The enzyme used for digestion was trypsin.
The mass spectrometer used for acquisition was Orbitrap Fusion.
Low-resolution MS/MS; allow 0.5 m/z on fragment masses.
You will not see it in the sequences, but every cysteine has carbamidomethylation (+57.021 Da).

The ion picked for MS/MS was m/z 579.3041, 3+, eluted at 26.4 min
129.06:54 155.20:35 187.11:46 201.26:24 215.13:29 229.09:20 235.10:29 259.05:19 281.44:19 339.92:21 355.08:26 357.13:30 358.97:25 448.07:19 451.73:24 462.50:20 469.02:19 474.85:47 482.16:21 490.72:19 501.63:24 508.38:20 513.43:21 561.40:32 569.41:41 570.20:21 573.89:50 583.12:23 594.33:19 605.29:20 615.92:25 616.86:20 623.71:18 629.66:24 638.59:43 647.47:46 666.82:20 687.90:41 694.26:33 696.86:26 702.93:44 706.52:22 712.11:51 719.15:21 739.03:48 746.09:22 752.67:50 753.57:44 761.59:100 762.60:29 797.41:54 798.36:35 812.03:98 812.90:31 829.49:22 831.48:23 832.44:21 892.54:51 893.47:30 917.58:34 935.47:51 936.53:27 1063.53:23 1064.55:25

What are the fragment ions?
y4: 448.07
y8: 935.47
y9 +K: 1063.53
y10++ +T: 583.12
y11++ +E: 647.47
y12++ +E: 712.11
y13++ +V: 761.59
y14++ +T: 812.03
b2 +LT: 215.13
b8++: 451.73
y1-H2O: 129.06
a2: 187.11
y8 isotope: 936.53

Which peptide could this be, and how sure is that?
{"LTVEETKTEEKTEAK": 0.99}